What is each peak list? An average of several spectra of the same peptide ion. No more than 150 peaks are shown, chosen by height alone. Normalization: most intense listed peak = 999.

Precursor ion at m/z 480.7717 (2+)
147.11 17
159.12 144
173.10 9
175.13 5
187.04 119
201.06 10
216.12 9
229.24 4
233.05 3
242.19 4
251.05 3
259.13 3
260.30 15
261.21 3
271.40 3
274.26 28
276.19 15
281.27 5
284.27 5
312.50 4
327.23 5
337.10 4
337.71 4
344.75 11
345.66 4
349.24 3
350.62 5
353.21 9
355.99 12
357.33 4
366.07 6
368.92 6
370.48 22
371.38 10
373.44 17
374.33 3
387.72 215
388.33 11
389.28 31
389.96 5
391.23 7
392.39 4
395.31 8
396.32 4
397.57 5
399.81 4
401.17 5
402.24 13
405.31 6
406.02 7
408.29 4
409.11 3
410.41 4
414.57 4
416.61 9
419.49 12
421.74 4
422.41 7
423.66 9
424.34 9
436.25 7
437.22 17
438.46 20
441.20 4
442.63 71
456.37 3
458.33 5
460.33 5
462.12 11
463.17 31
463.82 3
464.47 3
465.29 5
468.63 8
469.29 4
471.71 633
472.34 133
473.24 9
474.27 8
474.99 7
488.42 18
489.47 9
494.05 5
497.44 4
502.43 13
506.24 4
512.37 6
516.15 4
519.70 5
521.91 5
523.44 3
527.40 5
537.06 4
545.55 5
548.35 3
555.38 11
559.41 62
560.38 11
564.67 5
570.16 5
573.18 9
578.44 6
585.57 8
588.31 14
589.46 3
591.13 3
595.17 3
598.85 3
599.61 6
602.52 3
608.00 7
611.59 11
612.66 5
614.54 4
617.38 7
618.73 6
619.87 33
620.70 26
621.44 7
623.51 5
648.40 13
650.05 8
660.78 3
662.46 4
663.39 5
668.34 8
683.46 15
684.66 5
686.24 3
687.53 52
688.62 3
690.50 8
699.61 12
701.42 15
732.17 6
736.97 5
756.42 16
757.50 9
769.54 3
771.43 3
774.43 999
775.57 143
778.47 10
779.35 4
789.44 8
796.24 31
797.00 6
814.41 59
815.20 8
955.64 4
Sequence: SVSQADLIK
Match probability: 0.99
Close rivals: none
Mods: none | Chemical formula: C41H73N11O15 | Theoretical neutral mass: 959.5288 Da | Bonds covered: 4 of 8
Matched peaks: 159.12 -> a2, 187.04 -> b2, 274.26 -> b3, 387.72 -> y7^2, 471.71 -> precursor-18^2, 559.41 -> y5, 560.38 -> y5 isotope, 687.53 -> y6, 688.62 -> y6 isotope, 774.43 -> y7, 775.57 -> y7 isotope, 814.41 -> b8

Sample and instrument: In terms of species, the sample is from Plasmodium falciparum. The method of fragmentation was CID. Fragments were measured at unit resolution, so match them within 0.5 m/z.